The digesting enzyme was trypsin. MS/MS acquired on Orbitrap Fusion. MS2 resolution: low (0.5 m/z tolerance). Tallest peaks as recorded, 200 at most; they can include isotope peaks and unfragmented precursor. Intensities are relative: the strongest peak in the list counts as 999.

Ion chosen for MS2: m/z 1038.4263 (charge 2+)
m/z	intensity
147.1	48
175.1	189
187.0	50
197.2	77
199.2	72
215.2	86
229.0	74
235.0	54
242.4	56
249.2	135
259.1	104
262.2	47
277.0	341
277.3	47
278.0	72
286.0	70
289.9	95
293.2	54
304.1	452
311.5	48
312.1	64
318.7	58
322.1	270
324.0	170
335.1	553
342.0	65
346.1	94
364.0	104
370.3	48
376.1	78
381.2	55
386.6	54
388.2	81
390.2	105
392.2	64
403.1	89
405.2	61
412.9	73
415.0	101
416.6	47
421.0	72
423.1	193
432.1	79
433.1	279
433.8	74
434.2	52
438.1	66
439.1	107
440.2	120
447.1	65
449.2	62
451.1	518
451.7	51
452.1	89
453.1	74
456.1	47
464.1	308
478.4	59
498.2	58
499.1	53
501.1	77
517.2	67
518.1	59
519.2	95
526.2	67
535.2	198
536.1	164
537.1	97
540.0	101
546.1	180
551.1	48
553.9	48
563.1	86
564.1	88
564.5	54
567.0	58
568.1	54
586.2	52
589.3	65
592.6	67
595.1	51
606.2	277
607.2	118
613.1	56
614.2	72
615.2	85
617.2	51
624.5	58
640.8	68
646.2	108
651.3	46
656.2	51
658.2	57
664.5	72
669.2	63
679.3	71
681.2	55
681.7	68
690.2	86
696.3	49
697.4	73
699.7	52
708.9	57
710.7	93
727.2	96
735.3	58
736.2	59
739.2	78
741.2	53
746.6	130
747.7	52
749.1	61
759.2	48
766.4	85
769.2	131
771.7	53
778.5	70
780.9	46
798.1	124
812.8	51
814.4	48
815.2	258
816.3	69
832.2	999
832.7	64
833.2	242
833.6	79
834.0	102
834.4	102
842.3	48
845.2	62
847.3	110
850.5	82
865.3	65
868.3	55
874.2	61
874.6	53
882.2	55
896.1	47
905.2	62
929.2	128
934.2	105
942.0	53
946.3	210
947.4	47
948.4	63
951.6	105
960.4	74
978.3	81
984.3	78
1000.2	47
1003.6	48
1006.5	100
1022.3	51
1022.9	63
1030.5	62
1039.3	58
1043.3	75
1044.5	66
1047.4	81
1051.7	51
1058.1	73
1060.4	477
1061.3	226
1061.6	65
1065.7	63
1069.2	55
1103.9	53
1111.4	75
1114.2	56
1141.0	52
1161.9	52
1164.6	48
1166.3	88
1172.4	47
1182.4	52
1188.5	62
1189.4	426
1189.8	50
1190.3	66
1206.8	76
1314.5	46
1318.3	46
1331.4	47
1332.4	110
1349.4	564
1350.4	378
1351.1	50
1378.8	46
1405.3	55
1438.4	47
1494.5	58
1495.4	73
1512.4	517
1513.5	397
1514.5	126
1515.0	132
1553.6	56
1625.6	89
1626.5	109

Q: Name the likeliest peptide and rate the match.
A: SSFEIYC[+57.0215]ENNPEAAEC[+57.0215]R - very strong, 99%

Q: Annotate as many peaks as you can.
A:
335.1 → y2
464.1 → y3
535.2 → y4
606.2 → y5
735.3 → y6
832.2 → y7
946.3 → y8
1060.4 → y9
1189.4 → y10
1349.4 → y11
1512.4 → y12
1625.6 → y13
951.6 → y15++
322.1 → b3
451.1 → b4
564.1 → b5
727.2 → b6
447.1 → y3-NH3
517.2 → y4-H2O
815.2 → y7-NH3
1172.4 → y10-NH3
1331.4 → y11-H2O
1332.4 → y11-NH3
1494.5 → y12-H2O
1495.4 → y12-NH3
304.1 → b3-H2O
433.1 → b4-H2O
546.1 → b5-H2O
147.1 → a2
423.1 → a4
175.1 → y1 or b2
607.2 → y5 13C
816.3 → y7-NH3 13C
947.4 → y8 13C
1061.3 → y9 13C
1350.4 → y11 13C
1513.5 → y12 13C
1626.5 → y13 13C

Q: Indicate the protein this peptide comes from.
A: CP12 domain-containing protein (Tery_3389, Q10Z34), residues 55 to 71.

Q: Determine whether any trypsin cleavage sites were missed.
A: Zero.

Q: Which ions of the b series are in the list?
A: b3, b4, b5 and b6.

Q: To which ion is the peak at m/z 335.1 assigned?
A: m/z 335.1 is due to y2, that is, the last 2 residues (CR), charge 1+.